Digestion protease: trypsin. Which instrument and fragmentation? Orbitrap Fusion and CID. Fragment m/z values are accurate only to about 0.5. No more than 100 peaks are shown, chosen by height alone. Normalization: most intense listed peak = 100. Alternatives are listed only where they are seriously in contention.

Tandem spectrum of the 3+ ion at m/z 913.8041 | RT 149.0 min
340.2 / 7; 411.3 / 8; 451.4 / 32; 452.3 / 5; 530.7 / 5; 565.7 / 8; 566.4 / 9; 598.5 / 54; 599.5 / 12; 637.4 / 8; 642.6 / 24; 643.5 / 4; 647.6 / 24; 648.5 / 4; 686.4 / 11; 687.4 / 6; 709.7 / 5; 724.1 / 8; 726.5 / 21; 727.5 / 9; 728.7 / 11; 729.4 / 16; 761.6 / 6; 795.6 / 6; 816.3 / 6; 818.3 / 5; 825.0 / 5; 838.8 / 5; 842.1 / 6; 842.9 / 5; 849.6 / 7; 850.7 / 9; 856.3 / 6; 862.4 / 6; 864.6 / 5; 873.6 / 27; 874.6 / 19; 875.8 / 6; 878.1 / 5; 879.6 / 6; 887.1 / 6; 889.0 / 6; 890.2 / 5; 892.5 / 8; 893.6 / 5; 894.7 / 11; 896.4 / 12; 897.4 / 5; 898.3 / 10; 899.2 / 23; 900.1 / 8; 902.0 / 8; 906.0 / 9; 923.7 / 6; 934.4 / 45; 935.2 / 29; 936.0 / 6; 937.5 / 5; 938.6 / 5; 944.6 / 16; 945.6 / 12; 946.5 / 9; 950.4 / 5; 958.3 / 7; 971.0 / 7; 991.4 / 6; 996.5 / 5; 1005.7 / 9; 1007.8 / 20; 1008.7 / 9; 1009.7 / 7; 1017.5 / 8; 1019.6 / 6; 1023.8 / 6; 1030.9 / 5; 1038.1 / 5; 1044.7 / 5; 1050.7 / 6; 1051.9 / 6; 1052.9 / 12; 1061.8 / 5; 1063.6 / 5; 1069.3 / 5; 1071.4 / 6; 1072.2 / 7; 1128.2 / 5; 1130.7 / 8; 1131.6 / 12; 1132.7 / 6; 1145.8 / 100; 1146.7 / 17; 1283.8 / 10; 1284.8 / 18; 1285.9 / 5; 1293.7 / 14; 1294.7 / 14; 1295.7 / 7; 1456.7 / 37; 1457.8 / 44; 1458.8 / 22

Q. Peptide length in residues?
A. Peptide length = 16 residues.

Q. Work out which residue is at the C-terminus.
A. Lysine, symbol K.

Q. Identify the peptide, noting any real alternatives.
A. [TMTpro]-FGC[Carbamidomethyl]FQWYYPELAFQFK[TMTpro] (99%)

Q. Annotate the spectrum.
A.
y2: 598.5
b12²⁺: 934.4
b8: 1456.7
y1: 451.4
y4: 873.6
b7²⁺: 647.6
y8²⁺: 642.6
y3: 726.5
b13²⁺: 1007.8
y4 iso1: 874.6
y5: 944.6
b7: 1293.7
b7 iso1: 1294.7
y5 iso1: 945.6
y2 iso1: 599.5
b11²⁺ or y11²⁺: 898.3
y8: 1283.8
y3 iso1: 727.5
y9²⁺: 724.1
b6: 1130.7

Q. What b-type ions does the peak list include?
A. b6, b7, b8, b12 and b13.

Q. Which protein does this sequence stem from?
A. Protein XRP2 (RP2, O75695), residues 145 to 160.

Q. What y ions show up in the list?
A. y1, y2, y3, y4, y5, y8 and y9.

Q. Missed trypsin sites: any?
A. Missed sites: 0.